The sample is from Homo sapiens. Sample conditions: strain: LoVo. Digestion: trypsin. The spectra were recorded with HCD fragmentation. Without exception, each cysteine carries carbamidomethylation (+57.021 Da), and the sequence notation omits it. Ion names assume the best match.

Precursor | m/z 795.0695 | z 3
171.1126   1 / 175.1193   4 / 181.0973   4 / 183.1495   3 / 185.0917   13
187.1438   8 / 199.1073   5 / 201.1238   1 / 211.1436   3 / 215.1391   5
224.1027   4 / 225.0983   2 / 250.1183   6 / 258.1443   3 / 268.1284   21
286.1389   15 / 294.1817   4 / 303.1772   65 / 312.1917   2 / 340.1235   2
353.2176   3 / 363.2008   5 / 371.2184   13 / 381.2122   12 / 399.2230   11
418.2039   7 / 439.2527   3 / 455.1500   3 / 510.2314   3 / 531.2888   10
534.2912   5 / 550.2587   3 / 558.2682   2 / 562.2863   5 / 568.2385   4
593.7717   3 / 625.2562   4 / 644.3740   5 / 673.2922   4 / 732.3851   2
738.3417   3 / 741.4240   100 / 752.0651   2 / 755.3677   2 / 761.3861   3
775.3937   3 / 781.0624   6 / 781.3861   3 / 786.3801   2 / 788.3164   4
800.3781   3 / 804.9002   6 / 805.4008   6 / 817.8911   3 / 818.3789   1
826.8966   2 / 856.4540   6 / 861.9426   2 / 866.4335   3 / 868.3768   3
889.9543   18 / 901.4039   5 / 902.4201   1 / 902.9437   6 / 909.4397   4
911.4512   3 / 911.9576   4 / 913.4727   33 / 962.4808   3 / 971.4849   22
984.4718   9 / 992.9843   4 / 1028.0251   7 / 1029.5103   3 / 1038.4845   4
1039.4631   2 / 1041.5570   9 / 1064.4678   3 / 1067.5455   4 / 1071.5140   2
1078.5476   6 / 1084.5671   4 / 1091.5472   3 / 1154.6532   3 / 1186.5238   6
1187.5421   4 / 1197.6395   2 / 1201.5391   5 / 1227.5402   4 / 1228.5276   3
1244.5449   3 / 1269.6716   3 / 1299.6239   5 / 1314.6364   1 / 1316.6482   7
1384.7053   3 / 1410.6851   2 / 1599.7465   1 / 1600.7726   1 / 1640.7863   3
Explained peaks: 175.1193 y1, 303.1772 y2, 418.2039 y3, 531.2888 y4, 644.3740 y5, 741.4240 y6, 371.2184 y6 2+, 856.4540 y7, 913.4727 y8, 1084.5671 y9, 1197.6395 y10, 911.4512 y16 2+, 992.9843 y17 2+, 185.0917 b2, 286.1389 b3, 399.2230 b4, 562.2863 b5, 732.3851 b7, 1071.5140 b10, 1186.5238 b11, 593.7717 b11 2+, 1299.6239 b12, 1067.5455 y9-NH3, 1410.6851 y12-NH3, 817.8911 y14-NH3 2+, 902.9437 y16-NH3 2+, 984.4718 y17-NH3 2+, 1091.5472 y19-NH3 2+, 268.1284 b3-H2O, 381.2122 b4-H2O, 755.3677 b14-H2O 2+, 258.1443 a3, 534.2912 a5, 171.1126 internal GI, 181.0973 internal PT-H2O, 183.1495 internal PL-CO, 187.1438 internal TL-CO, 199.1073 internal PT, 201.1238 internal IS, 211.1436 internal PL, 215.1391 internal TL, 225.0983 internal SH, 294.1817 internal PTL-H2O, 312.1917 internal PTL, 340.1235 internal SHD, 439.2527 internal DPLL, 455.1500 internal SHDD, 911.9576 y16 2+ isotope
Ranked matches:
* SPTLYGISHDDLK(carb)GDPLLDQR	0.70
* (carb)-SPTLYGISHDDLKGDPLLDQR	0.25
From protein: U5 small nuclear ribonucleoprotein 200 kDa helicase (SNRNP200, O75643)
Position in protein: 932-952
Measured neutral mass: 2382.187 Da